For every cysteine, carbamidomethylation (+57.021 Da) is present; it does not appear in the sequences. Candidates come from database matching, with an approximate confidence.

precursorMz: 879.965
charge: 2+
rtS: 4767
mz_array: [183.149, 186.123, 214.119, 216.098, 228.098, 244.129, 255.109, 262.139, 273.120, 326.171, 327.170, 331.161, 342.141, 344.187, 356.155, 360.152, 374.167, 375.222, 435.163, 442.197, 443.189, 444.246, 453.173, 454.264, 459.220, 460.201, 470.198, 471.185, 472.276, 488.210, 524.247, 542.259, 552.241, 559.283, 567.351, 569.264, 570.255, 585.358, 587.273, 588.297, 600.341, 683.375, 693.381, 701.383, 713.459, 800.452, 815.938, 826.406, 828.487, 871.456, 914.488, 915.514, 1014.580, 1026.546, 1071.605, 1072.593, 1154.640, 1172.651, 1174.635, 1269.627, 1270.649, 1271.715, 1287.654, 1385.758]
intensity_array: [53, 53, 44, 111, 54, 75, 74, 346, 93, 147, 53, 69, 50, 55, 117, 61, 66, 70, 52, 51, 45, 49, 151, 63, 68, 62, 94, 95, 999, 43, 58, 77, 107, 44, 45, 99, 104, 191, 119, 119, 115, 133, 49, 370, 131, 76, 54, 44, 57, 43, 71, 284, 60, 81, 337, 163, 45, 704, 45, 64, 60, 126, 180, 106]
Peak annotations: 262.14 y2, 375.22 y3, 472.28 y4, 585.36 y5, 713.46 y6, 828.49 y7, 915.51 y8, 1014.58 y9, 1071.61 y10, 1172.65 y11, 1271.72 y12, 1385.76 y13, 693.38 y13++, 815.94 y16++, 216.10 b3, 273.12 b4, 374.17 b5, 488.21 b6, 587.27 b7, 1287.65 b14, 244.13 y2-H2O, 454.26 y4-H2O, 567.35 y5-H2O, 1154.64 y11-H2O, 255.11 b4-H2O, 356.16 b5-H2O, 470.20 b6-H2O, 471.19 b6-NH3, 569.26 b7-H2O, 570.26 b7-NH3, 826.41 b10-H2O, 1269.63 b14-H2O, 559.28 a7, 871.46 p-NH3++, 186.12 internal NV-CO, 214.12 internal NV, 326.17 internal PLD, 331.16 internal SDK, 360.15 internal SGTN, 444.25 internal SDKL
Match: GASGTNVTGVSDKLPLDK, probability 99%
Chemical formula: C74H127N21O28
Theoretical neutral mass: 1757.9159 Da
Order not shown by the fragments: G1-A2, D17-K18

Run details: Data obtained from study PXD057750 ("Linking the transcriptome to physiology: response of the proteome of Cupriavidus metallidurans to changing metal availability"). Biological source: Cupriavidus metallidurans CH34. Conditions of this sample: medium: Tris-buffered mineral salt medium with sodium gluconate. The digesting enzyme was trypsin. The instrument in this experiment was Orbitrap Exploris 480; ions were fragmented by HCD.